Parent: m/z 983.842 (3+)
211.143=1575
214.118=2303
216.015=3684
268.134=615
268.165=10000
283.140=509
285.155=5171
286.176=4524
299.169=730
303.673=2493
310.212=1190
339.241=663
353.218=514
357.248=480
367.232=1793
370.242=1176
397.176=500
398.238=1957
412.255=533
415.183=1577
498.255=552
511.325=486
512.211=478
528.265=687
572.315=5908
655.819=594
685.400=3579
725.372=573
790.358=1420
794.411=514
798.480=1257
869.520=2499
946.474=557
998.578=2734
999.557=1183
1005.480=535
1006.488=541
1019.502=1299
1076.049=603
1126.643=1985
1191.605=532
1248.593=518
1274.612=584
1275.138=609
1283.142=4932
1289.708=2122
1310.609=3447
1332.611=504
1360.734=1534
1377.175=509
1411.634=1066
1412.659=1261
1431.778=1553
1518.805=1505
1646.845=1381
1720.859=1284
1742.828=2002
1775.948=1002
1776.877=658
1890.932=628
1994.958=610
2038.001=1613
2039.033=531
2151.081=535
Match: VVSVPSTELFDEQSAAYKEAILPNSVR - almost certain, 99%
Molecular formula: C131H209N33O44
Bonds covered: 17 of 26
Source protein: Transketolase (tkt, A0AAX1K0X2)
Residues: 575-601
Organism: Streptococcus mutans
Observed mass: 2948.504 Da
Explained peaks:
  211.14 int. LP
  268.17 b3-H2O
  286.18 b3
  367.23 b4-H2O
  528.27 int. PSTEL
  572.32 y5
  685.40 y6
  798.48 y7
  869.52 y8
  998.58 y9
  1019.50 y18++
  1076.05 y19++
  1126.64 y10
  1274.61 y23-NH3++
  1283.14 y23++
  1289.71 y11
  1360.73 y12
  1431.78 y13
  1518.81 y14
  1646.85 y15
  1775.95 y16
  1890.93 y17
  2038.00 y18
  2151.08 y19

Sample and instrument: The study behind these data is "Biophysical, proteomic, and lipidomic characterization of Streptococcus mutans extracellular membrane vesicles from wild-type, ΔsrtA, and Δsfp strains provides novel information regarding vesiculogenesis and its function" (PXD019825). Organism(s): Streptococcus mutans serotype C. Sample details: material: cytoplasmic membrane; medium: Terleckyj defined medium; genotype: wild type. Digestion enzyme: trypsin. MS/MS acquired on Q Exactive HF.